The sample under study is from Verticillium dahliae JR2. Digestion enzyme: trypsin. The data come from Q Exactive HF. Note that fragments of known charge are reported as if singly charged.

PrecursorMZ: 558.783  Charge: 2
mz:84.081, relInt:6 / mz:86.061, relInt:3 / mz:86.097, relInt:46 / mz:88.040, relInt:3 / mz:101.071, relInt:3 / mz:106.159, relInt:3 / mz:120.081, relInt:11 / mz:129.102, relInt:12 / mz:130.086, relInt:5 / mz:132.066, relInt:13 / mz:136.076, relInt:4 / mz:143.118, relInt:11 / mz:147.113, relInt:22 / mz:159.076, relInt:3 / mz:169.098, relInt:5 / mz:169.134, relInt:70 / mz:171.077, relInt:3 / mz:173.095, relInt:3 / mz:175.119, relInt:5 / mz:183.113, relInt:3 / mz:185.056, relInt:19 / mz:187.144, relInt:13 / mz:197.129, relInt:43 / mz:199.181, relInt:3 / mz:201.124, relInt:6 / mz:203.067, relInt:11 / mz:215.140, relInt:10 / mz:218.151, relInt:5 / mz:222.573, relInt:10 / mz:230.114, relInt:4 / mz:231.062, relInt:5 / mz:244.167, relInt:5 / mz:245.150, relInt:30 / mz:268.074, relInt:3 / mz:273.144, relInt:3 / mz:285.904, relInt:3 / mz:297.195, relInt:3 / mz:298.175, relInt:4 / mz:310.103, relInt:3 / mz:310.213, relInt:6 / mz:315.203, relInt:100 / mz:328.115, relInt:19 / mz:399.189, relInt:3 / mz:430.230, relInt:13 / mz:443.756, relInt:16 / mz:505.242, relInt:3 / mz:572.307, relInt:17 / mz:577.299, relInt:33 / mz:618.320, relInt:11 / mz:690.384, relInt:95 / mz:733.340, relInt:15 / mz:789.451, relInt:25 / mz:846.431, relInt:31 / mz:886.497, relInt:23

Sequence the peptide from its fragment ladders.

For precursor m/z 558.783 and charge 2+: neutral mass 1115.551 Da.

Beginning at water plus a proton (19.018), read the y ions from the C-terminus:
y1 147.113: +128.095 = K
y2 218.151: +71.038 = A
y3 315.203: +97.052 = P
y4 430.230: +115.027 = D
y5 577.299: +147.069 = F
y6 690.384: +113.085 = L/I
y7 789.451: +99.067 = V
y8 886.497: +97.046 = P
Subtract the last y ion from the whole peptide (MH+): 230.06 = perhaps D + D

Start at 1.007 (a proton) and follow the b series from the N-terminus:
b2 231.062: +230.055 = perhaps D + D
b3 328.115: +97.053 = P

What the steps support is <230.055>PVLFDPAK; they leave the rest open. Mass does not tell L from I, so L stands for either.

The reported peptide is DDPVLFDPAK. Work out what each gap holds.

Gap 230.055 -> DD (230.054)
Its calculated mass is 1115.550 Da, and the precursor gives 1115.551.

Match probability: 0.99
Ion assignments:
m/z 147.113: y1
m/z 218.151: y2
m/z 315.203: y3
m/z 430.230: y4
m/z 577.299: y5
m/z 690.384: y6
m/z 789.451: y7
m/z 886.497: y8
m/z 443.756: y8++
m/z 231.062: b2
m/z 328.115: b3
m/z 129.102: y1-H2O
m/z 130.086: y1-NH3
m/z 201.124: y2-NH3
m/z 298.175: y3-NH3
m/z 310.103: b3-H2O
m/z 88.040: a1
m/z 203.067: a2
m/z 169.098: PA internal
m/z 169.134: PV-CO internal
m/z 197.129: PV internal
m/z 310.213: PVL internal
m/z 572.307: PVLFD internal
m/z 84.081: immonium K-NH3
m/z 86.097: immonium L/I
m/z 120.081: immonium F